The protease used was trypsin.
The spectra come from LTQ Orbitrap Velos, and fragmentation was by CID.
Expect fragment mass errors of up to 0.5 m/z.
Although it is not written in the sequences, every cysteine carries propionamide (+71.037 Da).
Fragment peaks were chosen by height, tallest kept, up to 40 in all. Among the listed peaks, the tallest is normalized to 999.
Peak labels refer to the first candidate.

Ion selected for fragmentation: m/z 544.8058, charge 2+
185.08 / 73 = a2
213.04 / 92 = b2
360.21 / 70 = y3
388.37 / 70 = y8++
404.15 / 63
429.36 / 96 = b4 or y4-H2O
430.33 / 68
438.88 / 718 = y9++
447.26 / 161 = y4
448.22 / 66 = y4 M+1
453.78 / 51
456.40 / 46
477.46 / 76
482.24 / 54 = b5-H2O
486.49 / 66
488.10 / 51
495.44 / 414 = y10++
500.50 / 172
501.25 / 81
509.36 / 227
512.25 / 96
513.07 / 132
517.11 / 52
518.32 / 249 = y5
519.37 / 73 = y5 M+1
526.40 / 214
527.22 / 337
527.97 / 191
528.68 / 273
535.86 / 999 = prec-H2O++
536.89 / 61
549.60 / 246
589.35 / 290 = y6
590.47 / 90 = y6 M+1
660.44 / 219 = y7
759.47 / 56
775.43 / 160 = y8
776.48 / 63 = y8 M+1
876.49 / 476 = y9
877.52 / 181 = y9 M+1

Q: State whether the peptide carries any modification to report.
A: No, none.

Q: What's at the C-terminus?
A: The residue is arginine (R).

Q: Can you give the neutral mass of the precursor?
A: 1087.597 Da, found by subtracting 1.00728 from the m/z and multiplying the difference by 2.

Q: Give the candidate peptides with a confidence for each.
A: VLTDAAASGKR
Confidence: near certain

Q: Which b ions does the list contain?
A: b2.